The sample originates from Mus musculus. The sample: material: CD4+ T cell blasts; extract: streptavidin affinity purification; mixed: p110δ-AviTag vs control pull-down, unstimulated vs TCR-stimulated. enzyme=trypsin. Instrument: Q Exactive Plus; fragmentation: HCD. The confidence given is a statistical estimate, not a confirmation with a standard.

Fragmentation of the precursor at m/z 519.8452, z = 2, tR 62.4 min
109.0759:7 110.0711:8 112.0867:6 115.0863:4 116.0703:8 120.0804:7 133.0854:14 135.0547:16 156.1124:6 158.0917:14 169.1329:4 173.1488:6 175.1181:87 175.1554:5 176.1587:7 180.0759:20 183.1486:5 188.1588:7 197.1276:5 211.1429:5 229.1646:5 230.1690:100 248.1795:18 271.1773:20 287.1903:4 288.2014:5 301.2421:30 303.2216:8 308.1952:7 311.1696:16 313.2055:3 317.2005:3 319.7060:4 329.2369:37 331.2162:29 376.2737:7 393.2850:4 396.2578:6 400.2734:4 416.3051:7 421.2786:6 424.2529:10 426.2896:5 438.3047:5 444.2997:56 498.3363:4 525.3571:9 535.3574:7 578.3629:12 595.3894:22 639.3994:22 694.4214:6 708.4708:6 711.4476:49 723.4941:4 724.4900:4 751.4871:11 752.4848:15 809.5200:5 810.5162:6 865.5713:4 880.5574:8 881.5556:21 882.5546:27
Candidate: (tmt)-TIPPLLR (99%)
Modifications: a TMT 6/10/11-plex tag on the N-terminus; Chemical formula: C46[13C]4H88N11[15N]O11; Calculated mass: 1037.6800 Da; Share of listed intensity explained: 46%; Cleavages seen: 5 of 6; Taxon: Mus musculus; Observed mass: 1037.676 Da
Peak annotations: 230.1690 is whole tag, 175.1181 is y1, 444.2997 is b2, 331.2162 is b1, 595.3894 is y5, 271.1773 is y2-NH3, 158.0917 is y1-NH3, 578.3629 is y5-NH3, 751.4871 is b5, 303.2216 is a1, 416.3051 is a2, 308.1952 is internal IPP, 421.2786 is internal IPPL, 708.4708 is y6, 112.0867 is immonium R-NH3, 288.2014 is y2, 426.2896 is b2-H2O, 723.4941 is a5, 498.3363 is y4